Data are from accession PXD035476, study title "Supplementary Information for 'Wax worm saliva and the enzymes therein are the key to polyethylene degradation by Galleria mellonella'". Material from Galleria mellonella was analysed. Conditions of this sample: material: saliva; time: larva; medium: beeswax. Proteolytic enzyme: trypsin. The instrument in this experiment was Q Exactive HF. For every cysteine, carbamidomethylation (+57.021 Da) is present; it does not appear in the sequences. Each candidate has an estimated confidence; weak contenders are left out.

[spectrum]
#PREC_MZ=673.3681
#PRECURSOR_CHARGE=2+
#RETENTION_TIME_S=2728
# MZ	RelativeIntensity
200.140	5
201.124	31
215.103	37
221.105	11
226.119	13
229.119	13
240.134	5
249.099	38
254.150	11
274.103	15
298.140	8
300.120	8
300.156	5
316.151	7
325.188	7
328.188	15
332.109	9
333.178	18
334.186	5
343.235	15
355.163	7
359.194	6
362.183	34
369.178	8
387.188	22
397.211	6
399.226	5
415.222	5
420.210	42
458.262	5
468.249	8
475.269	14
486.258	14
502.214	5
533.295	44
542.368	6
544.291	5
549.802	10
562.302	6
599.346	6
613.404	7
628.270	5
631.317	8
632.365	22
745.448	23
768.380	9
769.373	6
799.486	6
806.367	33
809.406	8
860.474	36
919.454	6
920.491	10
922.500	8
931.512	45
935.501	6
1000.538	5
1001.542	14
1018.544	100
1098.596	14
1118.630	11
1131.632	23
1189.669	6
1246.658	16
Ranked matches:
* VDISADLVLSGEK, 99%
Elemental formula: C58H100N14O22
Bond coverage: 10 of 12
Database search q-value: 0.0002
Observed mass: 1344.722 Da
Order not fixed by the main ion series: G11-K13
Annotated peaks: 333.18 = y3 +GEK | 420.21 = y4 +S | 533.30 = y5 +L | 632.37 = y6 +V | 745.45 = y7 +L | 860.47 = y8 +D | 931.51 = y9 +A | 1018.54 = y10 +S | 1131.63 = y11 +I | 1246.66 = y12 +D | 215.10 = b2 +VD | 328.19 = b3 +I | 415.22 = b4 +S | 486.26 = b5 +A | 316.15 = y3-NH3 | 1000.54 = y10-H2O | 397.21 = b4-H2O | 468.25 = b5-H2O | 458.26 = a5 | 201.12 = internal IS | 229.12 = internal DI | 274.10 = internal SAD | 300.16 = internal ADL | 387.19 = internal DISA | 399.23 = internal ADLV